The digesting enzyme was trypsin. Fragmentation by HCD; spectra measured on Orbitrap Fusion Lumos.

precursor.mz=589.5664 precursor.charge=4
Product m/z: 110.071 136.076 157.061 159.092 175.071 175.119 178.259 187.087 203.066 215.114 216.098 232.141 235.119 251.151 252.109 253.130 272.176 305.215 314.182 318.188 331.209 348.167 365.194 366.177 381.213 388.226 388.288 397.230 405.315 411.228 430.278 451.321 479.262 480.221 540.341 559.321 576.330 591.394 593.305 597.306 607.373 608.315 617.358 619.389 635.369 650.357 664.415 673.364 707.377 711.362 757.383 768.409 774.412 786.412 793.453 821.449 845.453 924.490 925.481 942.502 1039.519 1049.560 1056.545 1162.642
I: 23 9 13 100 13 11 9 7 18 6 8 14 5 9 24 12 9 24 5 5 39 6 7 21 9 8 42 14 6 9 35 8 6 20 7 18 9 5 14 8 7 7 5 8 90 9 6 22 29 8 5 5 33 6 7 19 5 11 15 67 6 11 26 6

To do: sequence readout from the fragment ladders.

The neutral mass of the precursor (m/z 589.5664, 4+) is 2354.236 Da.

y series, C-terminal end first, starting from the mass of water plus a proton (19.018):
y1 175.119: +156.101 = R
y2 232.141: +57.022 = G
y3 331.209: +99.068 = V
y4 430.278: +99.069 = V
y5 559.321: +129.043 = E
y6 673.364: +114.043 = N
y7 774.412: +101.048 = T
y8 845.453: +71.041 = A
y9 942.502: +97.049 = P
y10 1056.545: +114.043 = N
Last y ion to whole peptide (MH+): 1298.70 = a gap of unknown composition

The b ions, taken from the N-terminus, build up from a proton (1.007):
b2 203.066: +202.059 = a mass that would fit A + M, or D + S
b3 635.369: +432.303 = K(+304.21)
b4 821.449: +186.080 = W
b6 1049.560: +228.111 = a mass that would fit D + L/I, or E + V, or M + P
b7 1162.642: +113.082 = L/I

Between the cleavages of b 1162.642 and y 1056.545, by the precursor mass: 137.06 = H

These steps get as far as (202.059 Da)K(tmtpro)W(228.111 Da)LHNPATNEVVGR, leaving the gaps open. L stands for leucine or isoleucine, which have the same mass.

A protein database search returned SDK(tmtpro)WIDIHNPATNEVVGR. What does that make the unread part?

- SD: calculated 202.059, observed 202.059
- ID: calculated 228.111, observed 228.111
Total: 2354.230 Da calculated, 2354.236 Da from the precursor.

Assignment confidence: almost certain
Assigned peaks: 110.071: immonium H, 159.092: immonium W, 175.071: a2, 175.119: y1, 203.066: b2, 215.114: y2-NH3, 216.098: TN internal, 232.141: y2, 251.151: IH internal, 252.109: HN internal, 305.215: cleaved tag, 314.182: y3-NH3, 318.188: b3^2, 331.209: y3, 365.194: IHN internal, 366.177: DIH internal, 411.228: b4^2, 430.278: y4, 479.262: IDIH internal, 480.221: DIHN internal, 559.321: y5, 591.394: K(tmtpro)W-CO internal, 597.306: y11^2, 607.373: a3, 617.358: b3-H2O, 619.389: K(tmtpro)W internal, 635.369: b3, 650.357: b8^2, 673.364: y6, 707.377: b9^2, 711.362: y13^2, 757.383: y7-NH3, 774.412: y7, 793.453: a4, 821.449: b4, 845.453: y8, 924.490: y9-H2O, 925.481: y9-NH3, 942.502: y9, 1039.519: y10-NH3, 1049.560: b6, 1056.545: y10, 1162.642: b7